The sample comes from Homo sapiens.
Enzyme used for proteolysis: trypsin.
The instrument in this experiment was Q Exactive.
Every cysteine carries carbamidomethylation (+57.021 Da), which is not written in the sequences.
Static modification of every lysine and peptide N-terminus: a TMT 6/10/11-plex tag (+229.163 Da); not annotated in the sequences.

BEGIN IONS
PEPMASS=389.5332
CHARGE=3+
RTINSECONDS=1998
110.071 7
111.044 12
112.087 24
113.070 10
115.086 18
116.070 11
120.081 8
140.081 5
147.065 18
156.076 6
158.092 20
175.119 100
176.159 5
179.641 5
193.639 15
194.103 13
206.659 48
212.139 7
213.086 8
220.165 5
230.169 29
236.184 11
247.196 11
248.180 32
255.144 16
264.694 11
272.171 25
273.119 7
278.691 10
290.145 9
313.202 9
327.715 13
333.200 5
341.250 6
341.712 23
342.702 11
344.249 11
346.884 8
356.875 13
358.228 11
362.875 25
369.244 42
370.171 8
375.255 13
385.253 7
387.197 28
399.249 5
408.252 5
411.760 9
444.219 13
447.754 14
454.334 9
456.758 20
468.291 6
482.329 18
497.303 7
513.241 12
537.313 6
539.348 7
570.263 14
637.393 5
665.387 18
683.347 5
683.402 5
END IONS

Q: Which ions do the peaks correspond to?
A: 175.119 -> y1 +R, 290.145 -> y2 +D, 387.197 -> y3 +P, 194.103 -> y3^2, 444.219 -> y4 +G, 193.639 -> b1^2 +R, 278.691 -> b3^2 +LG, 158.092 -> y1-NH3, 273.119 -> y2-NH3, 370.171 -> y3-NH3, 513.241 -> y5-H3PO4, 570.263 -> y6-H3PO4, 683.347 -> y7-H3PO4, 482.329 -> b2-NH3, 539.348 -> b3-NH3, 313.202 -> b4-H3PO4^2, 341.712 -> b5-H3PO4^2, 447.754 -> b7-H3PO4^2, 356.875 -> p-H3PO4^3, 112.087 -> immonium R-NH3, 230.169 -> cleaved tag

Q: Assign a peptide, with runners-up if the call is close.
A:
1. RLGS(ph)GPDR, probability 0.99

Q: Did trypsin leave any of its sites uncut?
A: Missed cleavages: 1; C-terminal to R1.

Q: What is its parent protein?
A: PWWP domain-containing protein 2B (PWWP2B, Q6NUJ5), residues 203 to 210.

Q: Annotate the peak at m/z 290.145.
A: m/z 290.145 corresponds to y2, i.e. the last 2 residues (DR), charge 1+.